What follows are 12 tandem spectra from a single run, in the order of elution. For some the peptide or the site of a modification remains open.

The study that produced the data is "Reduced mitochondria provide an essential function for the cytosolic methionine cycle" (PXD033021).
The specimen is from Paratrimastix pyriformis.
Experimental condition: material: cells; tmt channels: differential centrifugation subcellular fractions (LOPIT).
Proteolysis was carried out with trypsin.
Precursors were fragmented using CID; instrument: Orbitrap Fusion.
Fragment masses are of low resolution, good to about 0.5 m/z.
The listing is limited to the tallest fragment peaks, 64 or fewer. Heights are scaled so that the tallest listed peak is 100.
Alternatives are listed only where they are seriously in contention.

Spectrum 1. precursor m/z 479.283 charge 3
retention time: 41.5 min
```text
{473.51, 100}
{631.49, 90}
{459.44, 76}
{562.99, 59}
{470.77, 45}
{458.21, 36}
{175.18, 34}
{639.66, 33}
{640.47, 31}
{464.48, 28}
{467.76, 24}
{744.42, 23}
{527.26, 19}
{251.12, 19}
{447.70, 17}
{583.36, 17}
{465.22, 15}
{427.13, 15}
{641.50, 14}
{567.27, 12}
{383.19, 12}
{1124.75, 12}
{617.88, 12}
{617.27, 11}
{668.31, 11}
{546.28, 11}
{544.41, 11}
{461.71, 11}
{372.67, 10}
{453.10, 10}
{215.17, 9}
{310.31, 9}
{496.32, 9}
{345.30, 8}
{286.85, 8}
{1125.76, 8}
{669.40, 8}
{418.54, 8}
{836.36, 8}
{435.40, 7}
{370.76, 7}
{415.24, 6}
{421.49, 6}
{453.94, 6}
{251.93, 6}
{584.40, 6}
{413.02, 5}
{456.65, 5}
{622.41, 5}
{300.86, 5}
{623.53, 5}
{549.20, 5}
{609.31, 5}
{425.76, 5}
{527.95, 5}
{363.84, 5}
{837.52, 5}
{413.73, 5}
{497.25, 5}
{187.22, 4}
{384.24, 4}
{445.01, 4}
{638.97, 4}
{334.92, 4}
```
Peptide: [TMT6plex]-DRVPATALAHR
Probability: 99%
Close rivals: n/a
Monoisotopic mass: 1434.8258 Da
Bond coverage: 9 of 10
Protein's organism: Paratrimastix pyriformis
Peak identities: 175.18 is y1; 251.12 is b2²⁺; 300.86 is b3²⁺; 334.92 is y6²⁺; 345.30 is b1; 383.19 is y3; 384.24 is y3+i; 435.40 is b6²⁺; 459.44 is y9-H2O²⁺; 461.71 is b7-H2O²⁺; 470.77 is b7²⁺; 473.51 is parent-H2O³⁺; 496.32 is y4; 527.26 is b8²⁺; 546.28 is y10²⁺; 562.99 is b9²⁺; 567.27 is y5; 583.36 is b3-NH3; 584.40 is b3-NH3+i; 622.41 is b10-H2O²⁺; 631.49 is b10²⁺; 668.31 is y6; 836.36 is y8; 837.52 is y8+i; 1124.75 is b9; 1125.76 is b9+i

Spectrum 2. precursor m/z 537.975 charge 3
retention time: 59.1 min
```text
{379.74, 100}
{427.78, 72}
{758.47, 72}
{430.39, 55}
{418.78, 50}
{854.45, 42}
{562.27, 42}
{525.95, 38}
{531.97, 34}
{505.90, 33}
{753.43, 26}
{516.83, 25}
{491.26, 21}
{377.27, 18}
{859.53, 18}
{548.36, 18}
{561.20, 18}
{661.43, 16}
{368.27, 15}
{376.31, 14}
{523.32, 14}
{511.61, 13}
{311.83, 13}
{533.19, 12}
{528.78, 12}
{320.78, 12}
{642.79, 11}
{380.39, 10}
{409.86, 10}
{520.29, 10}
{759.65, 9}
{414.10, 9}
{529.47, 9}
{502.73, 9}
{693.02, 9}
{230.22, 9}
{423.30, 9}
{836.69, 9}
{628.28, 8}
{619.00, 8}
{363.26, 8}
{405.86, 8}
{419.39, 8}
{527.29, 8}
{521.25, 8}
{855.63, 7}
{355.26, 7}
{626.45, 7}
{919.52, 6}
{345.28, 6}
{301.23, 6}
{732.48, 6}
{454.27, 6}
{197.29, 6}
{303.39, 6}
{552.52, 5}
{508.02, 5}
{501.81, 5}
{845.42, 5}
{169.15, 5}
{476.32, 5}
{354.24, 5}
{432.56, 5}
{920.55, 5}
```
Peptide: [TMT6plex]-DGHTITPVADK[TMT6plex]
Probability: 99%
Close rivals: n/a
Monoisotopic mass: 1610.9034 Da
Bond coverage: 8 of 10
Protein's organism: Paratrimastix pyriformis
Peak identities: 320.78 is b4²⁺; 345.28 is b1; 368.27 is b5-H2O²⁺; 376.31 is y1; 377.27 is b5²⁺; 379.74 is y5²⁺; 418.78 is b6-H2O²⁺; 423.30 is y10³⁺; 427.78 is b6²⁺; 430.39 is y6²⁺; 476.32 is b7²⁺; 491.26 is y2; 516.83 is b8-H2O²⁺; 525.95 is b8²⁺; 531.97 is parent-H2O³⁺; 561.20 is b9²⁺; 562.27 is y3; 619.00 is b10²⁺; 661.43 is y4; 753.43 is b5; 758.47 is y5; 759.65 is y5+i; 854.45 is b6; 855.63 is b6+i; 859.53 is y6

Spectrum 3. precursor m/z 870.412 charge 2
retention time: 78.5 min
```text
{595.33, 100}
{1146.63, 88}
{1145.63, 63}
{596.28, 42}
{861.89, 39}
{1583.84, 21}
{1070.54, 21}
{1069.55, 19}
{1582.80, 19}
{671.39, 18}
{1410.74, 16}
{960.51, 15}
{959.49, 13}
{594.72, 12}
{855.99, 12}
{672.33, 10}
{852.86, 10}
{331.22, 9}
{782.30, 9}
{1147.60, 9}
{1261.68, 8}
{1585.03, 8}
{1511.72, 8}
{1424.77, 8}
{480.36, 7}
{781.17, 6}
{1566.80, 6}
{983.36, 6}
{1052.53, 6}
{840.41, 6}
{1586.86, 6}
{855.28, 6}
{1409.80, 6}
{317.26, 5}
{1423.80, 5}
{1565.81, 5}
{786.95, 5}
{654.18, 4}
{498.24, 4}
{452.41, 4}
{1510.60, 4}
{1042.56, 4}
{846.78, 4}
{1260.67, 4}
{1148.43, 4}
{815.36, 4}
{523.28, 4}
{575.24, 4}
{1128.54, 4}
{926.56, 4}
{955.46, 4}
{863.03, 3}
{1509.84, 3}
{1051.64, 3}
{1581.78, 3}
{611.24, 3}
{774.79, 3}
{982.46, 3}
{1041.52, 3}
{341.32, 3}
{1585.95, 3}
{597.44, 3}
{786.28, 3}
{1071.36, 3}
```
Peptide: [TMT6plex]-SYDWSGGSPGGEVGR
Probability: 99%
Close rivals: n/a
Monoisotopic mass: 1738.8114 Da
Bond coverage: 9 of 14
Protein's organism: Paratrimastix pyriformis
Peak identities: 317.26 is b1; 331.22 is y3; 452.41 is a2; 595.33 is b3; 596.28 is b3+i; 671.39 is y7; 672.33 is y7+i; 815.36 is y9; 840.41 is a5; 861.89 is parent-H2O²⁺; 959.49 is y11; 982.46 is b7; 1041.52 is a8; 1051.64 is b8-H2O; 1052.53 is b8-NH3; 1069.55 is b8; 1128.54 is y12-NH3; 1145.63 is y12; 1260.67 is y13; 1409.80 is b12; 1423.80 is y14; 1565.81 is b14

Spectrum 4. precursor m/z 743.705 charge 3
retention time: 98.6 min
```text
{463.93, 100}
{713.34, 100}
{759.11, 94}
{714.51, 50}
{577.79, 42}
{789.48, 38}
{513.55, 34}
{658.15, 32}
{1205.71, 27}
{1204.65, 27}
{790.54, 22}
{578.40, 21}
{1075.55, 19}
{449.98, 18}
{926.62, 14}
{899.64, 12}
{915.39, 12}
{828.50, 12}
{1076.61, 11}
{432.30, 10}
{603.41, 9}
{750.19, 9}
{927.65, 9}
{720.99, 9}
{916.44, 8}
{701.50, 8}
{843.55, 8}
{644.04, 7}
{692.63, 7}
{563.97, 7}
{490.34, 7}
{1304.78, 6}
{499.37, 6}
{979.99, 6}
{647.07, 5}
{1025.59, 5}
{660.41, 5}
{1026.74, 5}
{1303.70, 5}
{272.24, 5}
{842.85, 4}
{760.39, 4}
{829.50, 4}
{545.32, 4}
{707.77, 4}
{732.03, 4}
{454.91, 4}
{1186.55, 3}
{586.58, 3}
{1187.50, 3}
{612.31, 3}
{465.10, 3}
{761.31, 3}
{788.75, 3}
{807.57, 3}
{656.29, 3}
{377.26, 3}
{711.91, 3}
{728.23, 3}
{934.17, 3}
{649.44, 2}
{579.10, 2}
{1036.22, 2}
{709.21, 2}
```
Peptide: [TMT6plex]-FIIGEHVEC[Carbamidomethyl]SDPALC[Carbamidomethyl]PR
Probability: 99%
Close rivals: n/a
Monoisotopic mass: 2228.0921 Da
Bond coverage: 15 of 16
Peak identities: 272.24 is y2; 377.26 is b1; 432.30 is y3; 463.93 is b6²⁺; 490.34 is b2; 513.55 is b7²⁺; 545.32 is y4; 577.79 is b8²⁺; 603.41 is b3; 658.15 is b9²⁺; 660.41 is b4; 701.50 is b10²⁺; 713.34 is y6; 714.51 is y6+i; 720.99 is y12²⁺; 750.19 is b11-H2O²⁺; 759.11 is b11²⁺; 789.48 is b5; 790.54 is b5+i; 807.57 is b12²⁺; 828.50 is y7; 829.50 is y7+i; 899.64 is b14²⁺; 915.39 is y8; 916.44 is y8+i; 926.62 is b6; 927.65 is b6+i; 1025.59 is b7; 1075.55 is y9; 1076.61 is y9+i; 1186.55 is y10-H2O; 1204.65 is y10; 1303.70 is y11

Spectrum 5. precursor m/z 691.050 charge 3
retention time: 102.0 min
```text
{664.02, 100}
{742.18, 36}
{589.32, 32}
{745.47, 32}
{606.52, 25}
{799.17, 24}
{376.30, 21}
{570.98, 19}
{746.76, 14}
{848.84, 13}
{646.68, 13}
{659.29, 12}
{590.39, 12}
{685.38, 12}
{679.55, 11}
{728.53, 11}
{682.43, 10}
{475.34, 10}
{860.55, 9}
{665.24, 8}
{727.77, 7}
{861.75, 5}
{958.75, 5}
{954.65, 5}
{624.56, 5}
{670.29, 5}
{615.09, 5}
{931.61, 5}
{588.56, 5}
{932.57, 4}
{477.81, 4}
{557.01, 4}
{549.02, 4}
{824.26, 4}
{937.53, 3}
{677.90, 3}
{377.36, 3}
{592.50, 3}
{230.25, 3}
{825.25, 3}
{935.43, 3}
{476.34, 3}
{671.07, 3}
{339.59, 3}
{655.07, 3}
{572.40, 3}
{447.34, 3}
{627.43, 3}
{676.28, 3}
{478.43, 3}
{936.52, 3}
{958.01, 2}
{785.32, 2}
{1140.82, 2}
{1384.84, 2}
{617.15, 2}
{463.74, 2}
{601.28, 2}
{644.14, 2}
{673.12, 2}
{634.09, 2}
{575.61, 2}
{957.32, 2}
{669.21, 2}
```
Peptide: [TMT6plex]-RYEYLWADGVNVK[TMT6plex]
Probability: 99%
Close rivals: n/a
Monoisotopic mass: 2070.1304 Da
Bond coverage: 7 of 12
Protein's organism: Paratrimastix pyriformis
Peak identities: 376.30 is y1; 377.36 is y1+i; 475.34 is y2; 476.34 is y2+i; 477.81 is b5²⁺; 570.98 is b6²⁺; 572.40 is y3-NH3; 589.32 is y3; 590.39 is y3+i; 606.52 is b7²⁺; 664.02 is b8²⁺; 685.38 is parent-H2O³⁺; 728.53 is y5-NH3; 742.18 is b10²⁺; 745.47 is y5; 799.17 is b11²⁺; 848.84 is b12²⁺; 860.55 is y6; 861.75 is y6+i; 931.61 is y7; 937.53 is b5-NH3; 954.65 is b5

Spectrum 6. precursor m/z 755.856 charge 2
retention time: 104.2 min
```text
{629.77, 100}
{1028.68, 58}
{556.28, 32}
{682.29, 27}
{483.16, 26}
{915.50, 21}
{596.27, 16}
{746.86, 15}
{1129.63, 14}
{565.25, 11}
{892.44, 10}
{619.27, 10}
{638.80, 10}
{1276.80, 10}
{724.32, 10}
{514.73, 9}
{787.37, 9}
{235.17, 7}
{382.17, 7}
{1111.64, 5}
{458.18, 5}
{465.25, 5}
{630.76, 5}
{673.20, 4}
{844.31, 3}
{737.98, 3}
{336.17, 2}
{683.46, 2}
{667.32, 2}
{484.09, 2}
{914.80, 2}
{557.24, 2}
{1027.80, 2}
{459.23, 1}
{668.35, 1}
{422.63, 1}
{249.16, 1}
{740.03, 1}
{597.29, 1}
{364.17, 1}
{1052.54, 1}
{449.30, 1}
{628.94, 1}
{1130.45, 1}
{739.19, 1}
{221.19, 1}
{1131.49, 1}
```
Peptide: [TMT6plex]-DNC[Carbamidomethyl]PAGAITFSE
Probability: 99%
Close rivals: n/a
Monoisotopic mass: 1509.6972 Da
Bond coverage: 7 of 11
Protein's organism: Paratrimastix pyriformis
Peak identities: 235.17 is y2; 382.17 is y3; 465.25 is y4-H2O; 483.16 is y4; 484.09 is y4+i; 596.27 is y5; 597.29 is y5+i; 619.27 is b3; 667.32 is y6; 724.32 is y7; 746.86 is parent-H2O²⁺; 787.37 is b5; 844.31 is b6; 892.44 is y9; 915.50 is b7; 1028.68 is b8; 1111.64 is b9-H2O; 1129.63 is b9; 1130.45 is b9+i; 1276.80 is b10

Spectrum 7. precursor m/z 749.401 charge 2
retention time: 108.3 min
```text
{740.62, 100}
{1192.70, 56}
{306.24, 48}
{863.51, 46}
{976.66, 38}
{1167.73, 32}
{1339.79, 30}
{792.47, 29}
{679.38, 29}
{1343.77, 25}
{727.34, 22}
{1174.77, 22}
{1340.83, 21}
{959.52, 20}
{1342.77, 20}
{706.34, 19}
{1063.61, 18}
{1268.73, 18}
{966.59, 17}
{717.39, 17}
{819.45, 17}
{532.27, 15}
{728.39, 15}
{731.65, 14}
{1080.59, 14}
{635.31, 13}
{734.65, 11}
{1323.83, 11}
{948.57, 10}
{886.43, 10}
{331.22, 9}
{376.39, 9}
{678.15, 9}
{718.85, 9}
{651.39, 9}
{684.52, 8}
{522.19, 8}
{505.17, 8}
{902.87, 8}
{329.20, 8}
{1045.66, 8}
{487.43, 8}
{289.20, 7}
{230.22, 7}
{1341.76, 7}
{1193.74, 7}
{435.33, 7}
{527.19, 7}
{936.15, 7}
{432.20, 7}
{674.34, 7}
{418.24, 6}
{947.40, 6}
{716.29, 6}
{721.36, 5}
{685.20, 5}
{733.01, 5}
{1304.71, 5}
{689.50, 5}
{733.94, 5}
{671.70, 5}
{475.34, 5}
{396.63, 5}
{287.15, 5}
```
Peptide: [TMT6plex]-TSNFLALSEMR
Probability: 99%
Close rivals: n/a
Monoisotopic mass: 1496.7860 Da
Bond coverage: 10 of 10
Peak identities: 289.20 is y2-NH3; 306.24 is y2; 331.22 is b1; 435.33 is y3; 505.17 is y4-NH3; 522.19 is y4; 532.27 is b3; 635.31 is y5; 651.39 is a4; 679.38 is b4; 689.50 is y6-NH3; 706.34 is y6; 740.62 is parent-H2O²⁺; 792.47 is b5; 819.45 is y7; 863.51 is b6; 948.57 is y8-H2O or a7; 959.52 is b7-NH3; 966.59 is y8; 976.66 is b7; 1045.66 is b8-H2O; 1063.61 is b8; 1080.59 is y9; 1167.73 is y10; 1192.70 is b9; 1193.74 is b9+i; 1323.83 is b10

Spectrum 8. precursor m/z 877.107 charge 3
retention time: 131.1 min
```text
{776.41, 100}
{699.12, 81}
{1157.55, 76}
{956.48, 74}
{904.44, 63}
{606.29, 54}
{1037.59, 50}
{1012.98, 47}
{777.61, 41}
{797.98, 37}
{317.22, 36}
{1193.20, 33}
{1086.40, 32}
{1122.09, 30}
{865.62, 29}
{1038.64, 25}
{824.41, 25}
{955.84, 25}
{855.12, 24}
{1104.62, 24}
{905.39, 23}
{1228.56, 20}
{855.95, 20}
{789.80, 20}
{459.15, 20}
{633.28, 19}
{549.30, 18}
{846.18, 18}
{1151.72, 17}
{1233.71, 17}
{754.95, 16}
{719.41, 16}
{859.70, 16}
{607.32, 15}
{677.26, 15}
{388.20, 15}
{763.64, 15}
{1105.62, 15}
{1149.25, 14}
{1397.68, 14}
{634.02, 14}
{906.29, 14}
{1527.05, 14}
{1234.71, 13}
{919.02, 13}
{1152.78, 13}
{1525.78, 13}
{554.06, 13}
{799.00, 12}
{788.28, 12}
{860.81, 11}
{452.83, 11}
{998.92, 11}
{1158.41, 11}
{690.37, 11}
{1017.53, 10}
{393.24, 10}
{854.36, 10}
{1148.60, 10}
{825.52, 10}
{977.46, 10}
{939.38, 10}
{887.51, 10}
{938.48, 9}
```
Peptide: [TMT6plex]-YGVGAFNVNNMESLQGIM[Oxidation]AAAAR
Probability: 99%
Close rivals: n/a
Monoisotopic mass: 2628.2991 Da
Bond coverage: 17 of 22
Protein's organism: Paratrimastix pyriformis
Peak identities: 317.22 is y3; 388.20 is y4; 393.24 is b1; 452.83 is y9²⁺; 459.15 is y5; 549.30 is b3; 606.29 is y6 or b4; 677.26 is b5; 699.12 is b11²⁺; 719.41 is y7; 763.64 is b12²⁺; 776.41 is y8; 777.61 is y8+i; 797.98 is b13-H2O²⁺; 824.41 is b6; 825.52 is b6+i; 904.44 is y9; 905.39 is y9+i; 938.48 is b7; 955.84 is b16²⁺; 977.46 is y18²⁺; 1012.98 is y19²⁺ or b17²⁺; 1017.53 is y10; 1037.59 is b8; 1038.64 is b8+i; 1086.40 is b18²⁺; 1104.62 is y11; 1105.62 is y11+i; 1151.72 is b9; 1152.78 is b9+i; 1157.55 is b20²⁺; 1228.56 is b22²⁺; 1233.71 is y12; 1234.71 is y12+i; 1525.78 is b12

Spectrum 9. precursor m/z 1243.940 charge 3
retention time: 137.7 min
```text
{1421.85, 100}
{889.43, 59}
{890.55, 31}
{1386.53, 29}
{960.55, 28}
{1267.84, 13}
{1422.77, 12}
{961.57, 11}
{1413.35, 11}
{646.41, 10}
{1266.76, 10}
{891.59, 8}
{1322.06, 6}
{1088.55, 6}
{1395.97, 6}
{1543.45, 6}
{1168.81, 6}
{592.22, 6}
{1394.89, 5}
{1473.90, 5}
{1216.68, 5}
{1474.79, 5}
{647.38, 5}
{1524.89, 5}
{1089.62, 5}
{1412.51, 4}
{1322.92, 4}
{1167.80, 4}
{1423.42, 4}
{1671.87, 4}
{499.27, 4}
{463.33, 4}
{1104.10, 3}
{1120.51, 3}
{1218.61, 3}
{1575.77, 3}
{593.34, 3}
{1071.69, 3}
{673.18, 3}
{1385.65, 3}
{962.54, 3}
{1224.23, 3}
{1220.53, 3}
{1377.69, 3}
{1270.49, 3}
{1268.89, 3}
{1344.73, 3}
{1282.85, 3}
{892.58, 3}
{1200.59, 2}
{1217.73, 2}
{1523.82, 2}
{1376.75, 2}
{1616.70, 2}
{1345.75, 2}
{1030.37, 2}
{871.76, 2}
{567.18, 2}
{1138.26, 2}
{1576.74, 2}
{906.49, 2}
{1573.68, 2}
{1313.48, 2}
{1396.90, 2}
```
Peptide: [TMT6plex]-VGLFPYNFVQEM[Oxidation]NEDEVEQQQAPAEESK[TMT6plex]
Probability: 99%
Close rivals: n/a
Monoisotopic mass: 3728.7922 Da
Bond coverage: 14 of 27
Protein's organism: Paratrimastix pyriformis
Peak identities: 463.33 is y2; 499.27 is b3; 646.41 is b4; 647.38 is b4+i; 889.43 is y6; 890.55 is y6+i; 906.49 is b6; 960.55 is y7; 961.57 is y7+i; 1088.55 is y8; 1089.62 is y8+i; 1104.10 is y17²⁺; 1167.80 is b8; 1168.81 is y18²⁺; 1216.68 is y9; 1217.73 is y9+i; 1266.76 is b9; 1344.73 is y10; 1345.75 is y10+i; 1385.65 is b21²⁺; 1394.89 is b10; 1473.90 is y11; 1474.79 is y11+i; 1523.82 is b11

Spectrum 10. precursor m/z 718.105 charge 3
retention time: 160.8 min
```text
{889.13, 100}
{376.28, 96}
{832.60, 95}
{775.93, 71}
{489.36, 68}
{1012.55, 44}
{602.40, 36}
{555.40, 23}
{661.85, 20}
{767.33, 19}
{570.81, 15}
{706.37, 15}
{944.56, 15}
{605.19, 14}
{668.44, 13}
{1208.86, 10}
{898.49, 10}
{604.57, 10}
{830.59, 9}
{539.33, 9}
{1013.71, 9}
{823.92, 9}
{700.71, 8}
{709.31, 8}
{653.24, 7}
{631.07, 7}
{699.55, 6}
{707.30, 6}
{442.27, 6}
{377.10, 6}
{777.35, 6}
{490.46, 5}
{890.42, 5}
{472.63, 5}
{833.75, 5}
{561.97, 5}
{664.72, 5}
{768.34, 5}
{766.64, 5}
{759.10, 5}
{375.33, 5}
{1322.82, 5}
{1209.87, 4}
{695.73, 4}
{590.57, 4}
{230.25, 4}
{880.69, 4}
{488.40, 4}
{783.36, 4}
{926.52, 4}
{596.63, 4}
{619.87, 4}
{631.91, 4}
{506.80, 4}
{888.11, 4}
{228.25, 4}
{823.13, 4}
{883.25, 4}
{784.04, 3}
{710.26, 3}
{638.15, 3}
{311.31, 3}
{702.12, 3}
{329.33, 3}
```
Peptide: [TMT6plex]-VLLIDDNPVNLDLLK[TMT6plex]
Probability: 99%
Close rivals: n/a
Monoisotopic mass: 2151.2921 Da
Bond coverage: 12 of 14
Protein's organism: Paratrimastix pyriformis
Peak identities: 329.33 is b1; 376.28 is y1; 377.10 is y1+i; 442.27 is b2; 489.36 is y2; 490.46 is y2+i; 506.80 is b7²⁺; 555.40 is b3; 570.81 is y8²⁺; 602.40 is y3; 605.19 is b9²⁺; 661.85 is b10²⁺; 668.44 is b4; 709.31 is b11-H2O²⁺; 775.93 is b12²⁺; 783.36 is b5; 823.92 is b13-H2O²⁺ or b13-NH3²⁺; 830.59 is y5; 832.60 is b13²⁺; 889.13 is b14²⁺; 898.49 is b6; 926.52 is y6-H2O; 944.56 is y6; 1012.55 is b7; 1013.71 is b7+i; 1208.86 is b9; 1209.87 is b9+i; 1322.82 is b10

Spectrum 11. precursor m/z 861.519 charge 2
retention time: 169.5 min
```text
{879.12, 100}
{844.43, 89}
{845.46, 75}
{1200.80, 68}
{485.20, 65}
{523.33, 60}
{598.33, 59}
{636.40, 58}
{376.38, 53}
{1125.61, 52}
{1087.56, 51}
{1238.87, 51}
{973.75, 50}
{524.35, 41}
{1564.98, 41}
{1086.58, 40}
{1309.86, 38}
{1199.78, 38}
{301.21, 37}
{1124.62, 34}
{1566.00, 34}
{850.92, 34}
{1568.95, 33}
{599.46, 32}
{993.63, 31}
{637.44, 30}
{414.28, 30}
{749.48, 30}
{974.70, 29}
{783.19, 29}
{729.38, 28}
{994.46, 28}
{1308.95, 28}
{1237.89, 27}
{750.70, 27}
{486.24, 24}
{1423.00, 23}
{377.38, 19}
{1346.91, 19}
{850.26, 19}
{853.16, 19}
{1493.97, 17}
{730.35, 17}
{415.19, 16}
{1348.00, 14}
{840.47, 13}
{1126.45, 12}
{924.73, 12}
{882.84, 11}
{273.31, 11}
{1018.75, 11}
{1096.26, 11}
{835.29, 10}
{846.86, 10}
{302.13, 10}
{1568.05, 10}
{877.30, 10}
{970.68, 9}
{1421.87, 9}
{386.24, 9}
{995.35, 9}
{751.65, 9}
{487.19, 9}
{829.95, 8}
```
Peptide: [TMT6plex]-ALALMDELLFK[TMT6plex]
Probability: 99%
Close rivals: n/a
Monoisotopic mass: 1721.0203 Da
Bond coverage: 10 of 10
Protein's organism: Paratrimastix pyriformis
Peak identities: 273.31 is a1; 301.21 is b1; 376.38 is y1; 377.38 is y1+i; 386.24 is a2; 414.28 is b2; 485.20 is b3; 486.24 is b3+i; 523.33 is y2; 598.33 is b4; 636.40 is y3; 637.44 is y3+i; 729.38 is b5; 730.35 is b5+i; 749.48 is y4; 844.43 is b6; 993.63 is y6; 1086.58 is b8; 1124.62 is y7; 1199.78 is b9; 1421.87 is y10

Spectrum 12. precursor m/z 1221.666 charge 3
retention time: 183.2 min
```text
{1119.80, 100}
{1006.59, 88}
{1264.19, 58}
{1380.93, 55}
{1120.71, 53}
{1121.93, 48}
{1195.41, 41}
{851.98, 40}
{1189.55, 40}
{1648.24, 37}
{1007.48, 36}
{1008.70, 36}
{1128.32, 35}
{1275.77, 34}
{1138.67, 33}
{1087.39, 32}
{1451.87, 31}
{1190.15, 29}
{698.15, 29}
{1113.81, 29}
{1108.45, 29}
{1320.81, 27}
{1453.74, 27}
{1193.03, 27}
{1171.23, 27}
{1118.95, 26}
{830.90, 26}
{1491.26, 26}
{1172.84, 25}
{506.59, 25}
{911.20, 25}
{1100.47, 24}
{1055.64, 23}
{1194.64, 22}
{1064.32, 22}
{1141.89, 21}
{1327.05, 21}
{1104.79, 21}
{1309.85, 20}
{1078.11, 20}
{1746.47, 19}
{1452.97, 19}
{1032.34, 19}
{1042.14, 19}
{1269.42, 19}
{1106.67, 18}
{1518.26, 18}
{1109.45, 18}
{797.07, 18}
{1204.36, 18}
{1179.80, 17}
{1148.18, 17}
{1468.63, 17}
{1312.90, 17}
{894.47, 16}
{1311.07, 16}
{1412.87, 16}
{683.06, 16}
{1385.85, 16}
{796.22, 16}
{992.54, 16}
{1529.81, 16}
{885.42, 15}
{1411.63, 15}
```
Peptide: [TMT6plex]-VMTPILGATPVAAPVVEGPNAETVLPLLTEM[Oxidation]MR
Probability: 45%
Close rivals: [TMT6plex]-VMTPILGATPVAAPVVEGPNAETVLPLLTEMM[Oxidation]R, 40%
The fragments leave the site open.
Protein's organism: Paratrimastix pyriformis
Peak identities (first sequence): 894.47 is y16²⁺; 1006.59 is y8; 1007.48 is y8+i; 1106.67 is y20²⁺; 1108.45 is b21²⁺; 1113.81 is b9; 1119.80 is y9; 1120.71 is y9+i; 1172.84 is b22²⁺; 1275.77 is y24²⁺; 1309.85 is b11; 1380.93 is b12; 1451.87 is b13; 1452.97 is b13+i; 1491.26 is b28²⁺; 1648.24 is b15